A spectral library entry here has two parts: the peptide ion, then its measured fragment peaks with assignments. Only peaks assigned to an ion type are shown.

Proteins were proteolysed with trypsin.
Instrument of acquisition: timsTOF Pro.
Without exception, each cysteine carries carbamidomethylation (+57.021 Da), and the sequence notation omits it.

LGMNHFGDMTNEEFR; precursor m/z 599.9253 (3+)
Peak: 451.226 / 20 [y3]
Peak: 543.728 / 16 [b10-18^2]
Peak: 580.277 / 39 [y4]
Peak: 674.272 / 16 [b12^2]
Peak: 691.802 / 21 [y11^2]
Peak: 694.315 / 100 [y5]
Peak: 795.361 / 56 [y6]
Peak: 872.368 / 49 [b8]
Peak: 926.407 / 32 [y7]
Peak: 1081.430 / 16 [y9-17]
Peak: 1098.450 / 40 [y9]
Peak: 1667.656 / 60 [y14-17]
Confidence: 99%

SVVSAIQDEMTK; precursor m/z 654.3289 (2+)
Peak: 272.160 / 5 [int(SAI)]
Peak: 373.131 / 5 [int(QDE)]
Peak: 373.204 / 6 [b4]
Peak: 379.197 / 11 [y3]
Peak: 508.245 / 11 [y4]
Peak: 623.266 / 16 [y5]
Peak: 733.314 / 8 [y6-18]
Peak: 734.297 / 11 [y6-17]
Peak: 751.327 / 37 [y6]
Peak: 864.406 / 26 [y7]
Peak: 935.447 / 36 [y8]
Peak: 1022.478 / 100 [y9]
Peak: 1121.550 / 46 [y10]
Confidence: 99%

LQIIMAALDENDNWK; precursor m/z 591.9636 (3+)
Peak: 333.196 / 12 [y2]
Peak: 355.229 / 18 [b3]
Peak: 387.203 / 19 [int(IMAA)]
Peak: 429.253 / 13 [int(IIMA)]
Peak: 447.234 / 26 [y3]
Peak: 486.275 / 12 [int(QIIM)]
Peak: 659.276 / 28 [y5-17]
Peak: 670.391 / 14 [b6]
Peak: 676.303 / 14 [y5]
Peak: 741.426 / 14 [b7]
Peak: 805.346 / 21 [y6]
Peak: 902.357 / 15 [y7-18]
Peak: 920.374 / 100 [y7]
Peak: 1033.450 / 14 [y8]
Confidence: 99%

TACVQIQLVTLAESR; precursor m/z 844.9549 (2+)
Peak: 432.192 / 25 [b4]
Peak: 462.227 / 18 [y4]
Peak: 560.251 / 26 [b5]
Peak: 673.331 / 33 [b6]
Peak: 676.360 / 69 [y6]
Peak: 775.424 / 73 [y7]
Peak: 888.512 / 47 [y8]
Peak: 1016.570 / 100 [y9]
Peak: 1129.657 / 49 [y10]
Peak: 1257.708 / 39 [y11]
Peak: 1516.813 / 22 [y13]
Confidence: 99%